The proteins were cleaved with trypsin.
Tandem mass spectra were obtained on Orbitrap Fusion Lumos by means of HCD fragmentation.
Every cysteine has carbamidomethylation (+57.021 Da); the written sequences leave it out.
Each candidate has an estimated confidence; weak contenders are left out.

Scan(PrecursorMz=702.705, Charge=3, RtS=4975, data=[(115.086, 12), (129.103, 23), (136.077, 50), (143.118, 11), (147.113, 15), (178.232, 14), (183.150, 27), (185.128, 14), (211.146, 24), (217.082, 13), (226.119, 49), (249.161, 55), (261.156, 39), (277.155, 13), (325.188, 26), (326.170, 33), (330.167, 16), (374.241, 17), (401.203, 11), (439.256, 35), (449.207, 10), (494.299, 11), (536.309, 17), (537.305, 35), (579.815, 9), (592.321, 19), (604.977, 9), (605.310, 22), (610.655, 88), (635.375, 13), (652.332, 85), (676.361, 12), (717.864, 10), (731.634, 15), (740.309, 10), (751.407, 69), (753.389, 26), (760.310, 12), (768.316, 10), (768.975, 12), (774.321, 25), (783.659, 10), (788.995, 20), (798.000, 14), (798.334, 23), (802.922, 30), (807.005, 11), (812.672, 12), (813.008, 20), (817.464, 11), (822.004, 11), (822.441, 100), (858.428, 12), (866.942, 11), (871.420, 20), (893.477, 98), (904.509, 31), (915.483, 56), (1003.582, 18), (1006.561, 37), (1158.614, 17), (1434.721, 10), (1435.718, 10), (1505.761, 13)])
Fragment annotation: 610.655: y16+++ | 915.483: y16++ | 249.161: a2 | 136.077: Imm-Y | 802.922: y14++ | 325.188: int(PQV) | 753.389: y13++ | 129.103: y1-H2O | 1158.614: y10 | 147.113: y1 | 1505.761: y13 | 277.155: b2 | 858.428: y15-NH3++ | 866.942: y15++ | 494.299: y4 | 1435.718: y12 iso1 | 1434.721: y12 | 717.864: y12++ | 579.815: y10++
Rank 1: IYPQVAFEGEELHVTFVK
Match confidence: 90%
Molecular formula: C100H148N22O28
Calculated monoisotopic mass: 2105.0833 Da
Matched intensity: 30%
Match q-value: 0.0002
Measured neutral mass: 2105.093 Da
Order not fixed by the main ion series: I1-Y2, F7-E8, G9-V14, T15-V17